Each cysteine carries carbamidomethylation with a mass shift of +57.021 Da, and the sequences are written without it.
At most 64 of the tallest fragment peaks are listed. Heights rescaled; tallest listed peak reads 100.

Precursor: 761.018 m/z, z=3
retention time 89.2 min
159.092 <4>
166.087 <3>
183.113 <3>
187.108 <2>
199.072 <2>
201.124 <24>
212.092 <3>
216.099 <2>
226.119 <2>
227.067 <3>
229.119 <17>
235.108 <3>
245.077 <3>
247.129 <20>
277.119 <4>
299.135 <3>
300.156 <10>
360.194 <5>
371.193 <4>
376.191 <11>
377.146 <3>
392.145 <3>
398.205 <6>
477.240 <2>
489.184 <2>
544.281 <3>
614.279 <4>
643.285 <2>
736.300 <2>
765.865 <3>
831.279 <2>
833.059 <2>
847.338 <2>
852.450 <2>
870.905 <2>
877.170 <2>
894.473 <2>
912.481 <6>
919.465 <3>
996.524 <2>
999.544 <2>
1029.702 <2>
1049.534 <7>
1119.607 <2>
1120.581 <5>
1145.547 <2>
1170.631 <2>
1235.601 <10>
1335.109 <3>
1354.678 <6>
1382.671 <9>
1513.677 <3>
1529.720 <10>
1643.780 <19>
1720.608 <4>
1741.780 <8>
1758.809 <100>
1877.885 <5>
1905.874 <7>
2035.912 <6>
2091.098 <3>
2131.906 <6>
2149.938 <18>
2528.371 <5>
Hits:
* DLAANEKAVHADFFNDFEDL (confidence 0.99)
Theoretical neutral mass: 2280.0335 Da | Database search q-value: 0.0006 | Protein: COP9 signalosome complex subunit 9 (COPS9, Q8WXC6) | Location: 31-50 | Precursor neutral mass: 2280.032 Da | Stretches of unproven order: D1-L2, N5-E6, K7-V9, F14-N15
Peak assignments: 247.129 y2, 229.119 b2, 300.156 b3, 371.193 b4, 614.279 b6, 912.481 b9, 1049.534 b10, 1120.581 b11, 1235.601 b12, 1382.671 b13, 1643.780 b15, 1758.809 b16, 1905.874 b17, 2149.938 b19, 2035.912 y18-NH3, 398.205 b8-H2O 2+, 894.473 b9-H2O, 1741.780 b16-NH3, 870.905 b16-H2O 2+, 201.124 a2, 1354.678 a13, 1877.885 a17, 227.067 internal ED-H2O, 245.077 internal ED, 277.119 internal FE, 377.146 internal FND, 392.145 internal DFE

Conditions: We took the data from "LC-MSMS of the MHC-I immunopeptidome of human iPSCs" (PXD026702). Species sampled: Homo sapiens. Sample details: strain: Fibro-iPSC; material: cells; treatment: untreated; extract: MHC class I immunoprecipitation (W6/32). No protease was added before measurement. Measured on Q Exactive HF.